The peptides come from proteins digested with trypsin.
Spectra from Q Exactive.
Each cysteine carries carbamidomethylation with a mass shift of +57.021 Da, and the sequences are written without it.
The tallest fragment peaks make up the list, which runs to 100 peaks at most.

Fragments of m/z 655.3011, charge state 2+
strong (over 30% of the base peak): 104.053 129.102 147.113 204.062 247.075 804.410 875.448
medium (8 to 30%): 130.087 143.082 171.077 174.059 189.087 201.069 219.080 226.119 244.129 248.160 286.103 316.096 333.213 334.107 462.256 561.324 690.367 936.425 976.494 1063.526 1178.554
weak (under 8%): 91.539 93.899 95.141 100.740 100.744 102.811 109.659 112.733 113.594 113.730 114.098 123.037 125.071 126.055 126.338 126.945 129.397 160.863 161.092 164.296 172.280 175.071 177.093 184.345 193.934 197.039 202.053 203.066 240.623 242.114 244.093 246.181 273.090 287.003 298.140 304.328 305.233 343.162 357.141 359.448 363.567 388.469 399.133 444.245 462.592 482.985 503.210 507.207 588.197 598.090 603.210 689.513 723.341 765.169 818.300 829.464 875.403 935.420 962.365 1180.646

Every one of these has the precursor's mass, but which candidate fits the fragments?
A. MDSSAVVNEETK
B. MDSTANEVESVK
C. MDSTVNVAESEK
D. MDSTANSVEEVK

B = MDSTANEVESVK. In terms of matched b and y ions, the counts are 7 for A, 13 for B, 7 for C and 10 for D.

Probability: 99%
Peak assignments: imm M 104.053; y1-H2O 129.102; b2 247.075; y8 875.448; y7 804.410; y1 147.113; a2 219.080; y10 1063.526; y1-NH3 130.087; y3 333.213; y9 976.494; y4 462.256; y11 1178.554; y5 561.324; y6 690.367; internal ST-H2O 171.077; internal ST 189.087; b3 334.107; b3-H2O 316.096; internal ST-CO 161.092; y2 246.181; internal NE 244.093; internal DS 203.066; internal NEV 343.162; y4-H2O 444.245; b6-NH3 603.210; internal DS-CO 175.071